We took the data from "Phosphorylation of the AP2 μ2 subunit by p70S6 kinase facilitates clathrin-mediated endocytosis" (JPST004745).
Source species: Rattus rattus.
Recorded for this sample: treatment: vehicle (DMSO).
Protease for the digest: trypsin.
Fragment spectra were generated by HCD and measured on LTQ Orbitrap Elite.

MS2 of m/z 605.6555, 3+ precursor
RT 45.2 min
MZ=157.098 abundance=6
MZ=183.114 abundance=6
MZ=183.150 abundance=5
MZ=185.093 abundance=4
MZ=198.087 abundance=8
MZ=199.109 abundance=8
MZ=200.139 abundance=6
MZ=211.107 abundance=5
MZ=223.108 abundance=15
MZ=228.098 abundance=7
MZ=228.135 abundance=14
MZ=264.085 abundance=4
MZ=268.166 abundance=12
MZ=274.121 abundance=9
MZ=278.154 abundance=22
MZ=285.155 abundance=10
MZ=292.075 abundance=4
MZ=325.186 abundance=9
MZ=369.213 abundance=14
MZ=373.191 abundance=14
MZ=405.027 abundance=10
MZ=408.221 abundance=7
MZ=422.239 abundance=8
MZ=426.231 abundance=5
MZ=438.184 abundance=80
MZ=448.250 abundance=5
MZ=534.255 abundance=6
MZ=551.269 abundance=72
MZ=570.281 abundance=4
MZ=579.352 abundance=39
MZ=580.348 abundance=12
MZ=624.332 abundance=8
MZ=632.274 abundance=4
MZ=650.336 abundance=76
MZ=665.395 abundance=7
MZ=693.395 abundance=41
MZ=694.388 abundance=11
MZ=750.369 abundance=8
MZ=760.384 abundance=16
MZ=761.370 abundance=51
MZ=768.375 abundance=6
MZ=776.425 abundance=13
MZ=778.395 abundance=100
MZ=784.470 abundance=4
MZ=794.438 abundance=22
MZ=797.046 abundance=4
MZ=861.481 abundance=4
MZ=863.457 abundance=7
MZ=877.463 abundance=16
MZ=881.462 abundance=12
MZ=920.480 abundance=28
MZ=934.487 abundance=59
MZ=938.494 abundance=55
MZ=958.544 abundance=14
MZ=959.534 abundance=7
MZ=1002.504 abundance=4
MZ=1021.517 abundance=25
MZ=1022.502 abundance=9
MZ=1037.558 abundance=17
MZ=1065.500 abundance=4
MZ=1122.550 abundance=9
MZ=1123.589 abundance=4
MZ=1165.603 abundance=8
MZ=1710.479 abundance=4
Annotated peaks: 278.154 (y2); 438.184 (y3); 551.269 (y4); 650.336 (y5); 778.395 (y6); 877.463 (y7); 934.487 (y8); 1021.517 (y9); 268.166 (b2); 369.213 (b3); 579.352 (b5); 693.395 (b6); 794.438 (b7); 881.462 (b8); 938.494 (b9); 1037.558 (b10); 761.370 (y6-NH3); 448.250 (b4-H2O); 776.425 (b7-H2O); 863.457 (b8-H2O); 920.480 (b9-H2O); 665.395 (a6); 157.098 (internal-GV); 199.109 (internal-PT); 200.139 (internal-LN-CO); 228.135 (internal-LN); 274.121 (internal-IC(cam)); 285.155 (internal-GVQ); 325.186 (internal-PLN); 373.191 (internal-VIC(cam)); 624.332 (internal-PTPLNT)
Best hit: (cam)-IPTPLNTSGVQVIC(cam)MK
Probability correct: 0.75
Runners-up: n/a
Neutral mass: 1813.945 Da